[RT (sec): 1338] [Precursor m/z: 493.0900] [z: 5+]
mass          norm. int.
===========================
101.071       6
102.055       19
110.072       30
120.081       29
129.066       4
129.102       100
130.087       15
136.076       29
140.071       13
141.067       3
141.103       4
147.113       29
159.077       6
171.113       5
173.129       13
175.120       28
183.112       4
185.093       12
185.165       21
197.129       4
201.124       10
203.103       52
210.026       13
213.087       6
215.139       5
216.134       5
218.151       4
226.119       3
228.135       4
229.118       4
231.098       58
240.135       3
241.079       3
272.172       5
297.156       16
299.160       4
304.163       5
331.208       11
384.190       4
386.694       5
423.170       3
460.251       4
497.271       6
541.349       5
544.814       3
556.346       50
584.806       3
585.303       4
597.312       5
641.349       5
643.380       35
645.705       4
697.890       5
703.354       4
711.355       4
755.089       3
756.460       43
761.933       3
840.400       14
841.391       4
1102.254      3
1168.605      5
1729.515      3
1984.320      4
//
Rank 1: VLGEKGKNIKIISKIENHEGVR [0.99]
Formula: C108H189N33O32 | Monoisotopic mass: 2460.4176 Da | Matched intensity: 21% | From protein: Pyruvate kinase PKM (PKM, P14618)
What each peak is:
175.120 y_1
331.208 y_3
460.251 y_4
597.312 y_5
299.160 y_5++
711.355 y_6
840.400 y_7
1168.605 y_10
584.806 y_10++
641.349 y_11++
697.890 y_12++
761.933 y_13++
645.705 y_17+++
541.349 b_15+++
185.165 a_2
102.055 imm(E)
110.072 imm(H)
585.303 y_10++ isotope

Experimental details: The sample derives from Homo sapiens. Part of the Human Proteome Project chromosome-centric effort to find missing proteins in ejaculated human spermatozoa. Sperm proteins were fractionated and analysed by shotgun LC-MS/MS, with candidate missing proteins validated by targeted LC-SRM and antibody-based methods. Conditions of this sample: material: ejaculated spermatozoa. Proteins were cut into peptides with trypsin. These are HCD spectra.